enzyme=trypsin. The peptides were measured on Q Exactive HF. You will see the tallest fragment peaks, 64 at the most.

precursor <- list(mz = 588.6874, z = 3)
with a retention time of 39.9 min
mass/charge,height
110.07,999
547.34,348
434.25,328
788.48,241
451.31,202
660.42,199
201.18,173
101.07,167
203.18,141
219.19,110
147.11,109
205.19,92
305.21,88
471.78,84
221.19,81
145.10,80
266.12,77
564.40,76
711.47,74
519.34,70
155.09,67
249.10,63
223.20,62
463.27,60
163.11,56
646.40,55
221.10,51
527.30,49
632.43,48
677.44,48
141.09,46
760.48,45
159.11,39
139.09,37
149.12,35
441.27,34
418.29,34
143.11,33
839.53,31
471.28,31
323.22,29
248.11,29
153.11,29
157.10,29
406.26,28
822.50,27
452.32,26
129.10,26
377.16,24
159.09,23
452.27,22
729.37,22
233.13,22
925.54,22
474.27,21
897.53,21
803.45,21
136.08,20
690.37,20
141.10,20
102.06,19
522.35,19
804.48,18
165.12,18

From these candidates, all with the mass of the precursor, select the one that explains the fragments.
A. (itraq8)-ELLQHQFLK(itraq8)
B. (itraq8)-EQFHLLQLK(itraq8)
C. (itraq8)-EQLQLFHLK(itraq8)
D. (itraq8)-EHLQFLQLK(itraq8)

A, i.e. (itraq8)-ELLQHQFLK(itraq8). b and y ions matched to peaks: 11 for A, 3 for B, 4 for C and 3 for D.

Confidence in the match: 99%
Ion assignments: 451.31 y1 +K(itraq8), 564.40 y2 +L, 711.47 y3 +F, 839.53 y4 +Q, 434.25 b1 +(itraq8)-E, 547.34 b2 +L, 660.42 b3 +L, 788.48 b4 +Q, 925.54 b5 +H, 463.27 b5++, 527.30 b6++ +Q, 822.50 y4-NH3, 406.26 a1, 519.34 a2, 632.43 a3, 760.48 a4, 266.12 QH internal, 101.07 imm Q, 102.06 imm E, 110.07 imm H, 305.21 cleaved tag